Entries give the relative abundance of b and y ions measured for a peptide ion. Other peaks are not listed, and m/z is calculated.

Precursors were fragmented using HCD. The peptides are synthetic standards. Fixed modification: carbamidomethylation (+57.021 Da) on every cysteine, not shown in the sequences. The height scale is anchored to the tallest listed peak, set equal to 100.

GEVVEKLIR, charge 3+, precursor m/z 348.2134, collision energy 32
1. '175.1190','88' "y1"
2. '187.0713','25' "b2"
3. '201.1472','3' "y3^2"
4. '265.1947','6' "y4^2"
5. '286.1397','2' "b3"
6. '288.2030','87' "y2"
7. '329.7159','4' "y5^2"
8. '379.2502','18' "y6^2"
9. '401.2871','50' "y3"
10. '428.7844','4' "y7^2"
11. '529.3820','62' "y4"
12. '658.4246','100' "y5"
13. '757.4930','26' "y6"

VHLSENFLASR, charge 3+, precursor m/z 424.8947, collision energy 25
1. '175.1190','7' "y1"
2. '223.6397','5' "y4^2"
3. '237.1346','8' "b2"
4. '262.1510','11' "y2"
5. '297.1739','2' "y5^2"
6. '333.1881','100' "y3"
7. '340.6718','3' "b6^2"
8. '350.2187','7' "b3"
9. '414.2060','3' "b7^2"
10. '437.2507','4' "b4"
11. '446.2722','51' "y4"
12. '566.2933','11' "b5"
13. '593.3406','9' "y5"
14. '680.3362','45' "b6"
15. '827.4046','34' "b7"

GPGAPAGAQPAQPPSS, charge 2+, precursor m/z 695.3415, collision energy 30
1. '212.1030','1' "b3"
2. '283.1401','3' "b4"
3. '290.1347','13' "y3"
4. '387.1874','100' "y4"
5. '451.2299','2' "b6"
6. '508.2514','1' "b7"
7. '579.2885','6' "b8"
8. '683.3359','3' "y7"
9. '707.3471','9' "b9"
10. '875.4370','4' "b11"
11. '1003.4955','20' "b12"

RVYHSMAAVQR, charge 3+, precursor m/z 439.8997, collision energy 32
1. '175.1190','30' "y1"
2. '256.1768','5' "b2"
3. '278.6532','67' "b4^2"
4. '303.1775','10' "y2"
5. '322.1692','75' "b5^2"
6. '338.1840','19' "y6^2"
7. '387.6894','11' "b6^2"
8. '402.2459','20' "y3"
9. '419.2401','67' "b3"
10. '423.2080','17' "b7^2"
11. '450.2294','5' "y8^2"
12. '458.7265','6' "b8^2"
13. '473.2831','53' "y4"
14. '544.3202','100' "y5"
15. '556.2991','30' "b4"
16. '572.2900','1' "b10^2"
17. '643.3311','10' "b5"
18. '675.3607','37' "y6"
19. '762.3927','34' "y7"
20. '774.3716','1' "b6"
21. '916.4458','1' "b8"

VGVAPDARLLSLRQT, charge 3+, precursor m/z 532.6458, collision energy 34
1. '157.0972','14' "b2"
2. '256.1656','15' "b3"
3. '327.2027','3' "b4"
4. '424.2554','6' "b5"
5. '529.3275','73' "y9^2"
6. '586.8409','8' "y10^2"
7. '604.3413','7' "y5"
8. '635.3673','66' "y11^2"
9. '670.8859','65' "y12^2"
10. '717.4254','3' "y6"
11. '720.4201','28' "y13^2"
12. '748.9308','100' "y14^2"
13. '830.5094','3' "y7"

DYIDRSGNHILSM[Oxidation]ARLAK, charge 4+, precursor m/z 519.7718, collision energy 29
1. '147.1128','28' "y1"
2. '218.1499','4' "y2"
3. '279.0975','20' "b2"
4. '385.8937','15' "y10^3"
5. '391.1879','8' "b10^3"
6. '392.1816','3' "b3"
7. '396.7234','9' "y7^2"
8. '453.2655','46' "y8^2"
9. '509.8075','24' "y9^2"
10. '523.9596','11' "y14^3"
11. '529.7361','35' "b9^2"
12. '562.3019','30' "y15^3"
13. '578.3370','3' "y10^2"
14. '586.2782','15' "b10^2"
15. '599.9966','100' "y16^3"
16. '620.3124','7' "b16^3"
17. '643.9915','17' "b17^3"
18. '654.3510','4' "y17^3"
19. '792.4396','10' "y7"
20. '807.3632','3' "b7"
21. '905.5237','12' "y8"
22. '921.4061','15' "b8"
23. '1058.4650','6' "b9"